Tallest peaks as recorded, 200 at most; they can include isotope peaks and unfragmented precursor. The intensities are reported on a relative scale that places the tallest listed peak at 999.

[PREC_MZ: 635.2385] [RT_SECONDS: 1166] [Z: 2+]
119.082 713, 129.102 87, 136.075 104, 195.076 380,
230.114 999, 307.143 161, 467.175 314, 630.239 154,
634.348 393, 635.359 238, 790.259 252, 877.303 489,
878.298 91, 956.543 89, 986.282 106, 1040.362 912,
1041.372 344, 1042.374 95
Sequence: TQYSC[+57.0215]YC[+57.0215]C[+57.0215]K (very strong, 99%)
Formula: C51H76N14O18S3 | Calculated mass: 1268.4624 Da | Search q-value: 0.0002 | From protein: Testin (TES, A0M8U6) | Location: 232-240 | Taxon: Canis lupus | Residues whose order the peaks leave open: T1-Q2, C8-K9
Ions assigned: 129.102 -> y1-18 | 136.075 -> imm(Y) | 230.114 -> b2 | 307.143 -> y2 | 467.175 -> y3 | 630.239 -> y4 | 790.259 -> y5 | 877.303 -> y6 | 1040.362 -> y7 | 1041.372 -> y7 13C | 1042.374 -> y7 13C2

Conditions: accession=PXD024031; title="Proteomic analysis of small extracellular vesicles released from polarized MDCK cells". The sample was sourced from Canis lupus familiaris. Sample details: strain: MDCK; material: small extracellular vesicles (100,000 g pellet) from conditioned medium; medium: culture medium without fetal bovine serum. Protein digestion was performed with trypsin. Run on Q Exactive.